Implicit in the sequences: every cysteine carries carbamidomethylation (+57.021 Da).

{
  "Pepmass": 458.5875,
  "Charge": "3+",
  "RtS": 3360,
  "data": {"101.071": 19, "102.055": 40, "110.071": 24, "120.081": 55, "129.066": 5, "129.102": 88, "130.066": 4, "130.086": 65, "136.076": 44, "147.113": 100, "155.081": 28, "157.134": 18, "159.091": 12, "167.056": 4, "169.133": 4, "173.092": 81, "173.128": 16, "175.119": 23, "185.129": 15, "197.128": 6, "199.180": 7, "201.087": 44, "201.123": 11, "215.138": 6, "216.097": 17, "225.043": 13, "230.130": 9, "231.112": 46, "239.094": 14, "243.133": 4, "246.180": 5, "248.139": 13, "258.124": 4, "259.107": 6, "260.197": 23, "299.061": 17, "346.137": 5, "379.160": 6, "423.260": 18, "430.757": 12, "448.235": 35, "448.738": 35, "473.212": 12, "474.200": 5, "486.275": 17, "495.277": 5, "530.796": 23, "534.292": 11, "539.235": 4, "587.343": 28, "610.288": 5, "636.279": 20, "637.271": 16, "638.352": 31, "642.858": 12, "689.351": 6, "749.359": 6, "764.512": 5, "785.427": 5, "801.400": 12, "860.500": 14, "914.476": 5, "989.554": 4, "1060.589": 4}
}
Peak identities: 102.055 (imm E); 129.102 (y1-18); 130.086 (y1-17); 147.113 (y1); 173.092 (a2); 201.087 (b2); 260.197 (y2); 430.757 (y7(2+)); 486.275 (y8-18(2+)); 495.277 (y8(2+)); 530.796 (y9(2+)); 587.343 (y10(2+)); 642.858 (y11-18(2+)); 860.500 (y7); 989.554 (y8); 1060.589 (y9)
Matches:
1) AELAETKEELIK (high)
Matched intensity: 45%
Backbone bonds with an ion: 6 of 11
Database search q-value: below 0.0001
Protein match: Kinesin-like protein KIF20B (Kif20b, Q80WE4)
Protein's organism: Mus musculus

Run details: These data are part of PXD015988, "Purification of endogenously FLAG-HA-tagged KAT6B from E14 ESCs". The sample derives from Mus musculus. Experimental condition: strain: E14 embryonic stem cells; material: nuclear extract; genotype: endogenous N-terminal FLAG-HA-tagged Kat6b; treatment: FLAG affinity purification, bait KAT6B; extract: anti-FLAG pull-down eluate, in-gel trypsin digest. Proteolysis was carried out with trypsin. The fragmentation method was HCD, and the measurements were made on Orbitrap Fusion Lumos.